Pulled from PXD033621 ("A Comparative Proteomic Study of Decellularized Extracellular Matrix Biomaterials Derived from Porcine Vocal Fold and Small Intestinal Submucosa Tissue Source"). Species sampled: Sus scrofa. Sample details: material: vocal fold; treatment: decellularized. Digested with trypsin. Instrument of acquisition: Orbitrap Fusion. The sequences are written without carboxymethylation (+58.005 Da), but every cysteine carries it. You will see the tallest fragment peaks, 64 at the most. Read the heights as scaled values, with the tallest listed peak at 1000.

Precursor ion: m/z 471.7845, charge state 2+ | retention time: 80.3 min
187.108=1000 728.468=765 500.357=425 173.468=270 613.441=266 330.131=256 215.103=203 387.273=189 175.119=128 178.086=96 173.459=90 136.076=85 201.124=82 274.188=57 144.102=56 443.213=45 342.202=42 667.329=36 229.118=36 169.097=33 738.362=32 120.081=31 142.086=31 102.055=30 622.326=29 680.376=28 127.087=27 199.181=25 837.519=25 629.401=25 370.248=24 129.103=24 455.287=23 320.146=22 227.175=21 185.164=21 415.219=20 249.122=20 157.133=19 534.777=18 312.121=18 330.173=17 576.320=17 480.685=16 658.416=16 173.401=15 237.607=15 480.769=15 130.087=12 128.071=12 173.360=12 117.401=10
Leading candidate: DVDILIVR - very strong
Mass error: -0.1 ppm | Bonds covered: 6 of 7 | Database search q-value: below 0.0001 | Precursor neutral mass: 941.554 Da
Fragment matches: 175.119 (y1); 187.108 (a2); 199.181 (int IL-28); 201.124 (int DI-28); 215.103 (b2); 227.175 (int IL); 229.118 (int DI); 274.188 (y2); 312.121 (b3-18); 330.131 (b3); 342.202 (int DIL); 370.248 (y3-17); 387.273 (y3); 415.219 (a4); 443.213 (b4); 455.287 (int DILI); 500.357 (y4); 613.441 (y5); 728.468 (y6)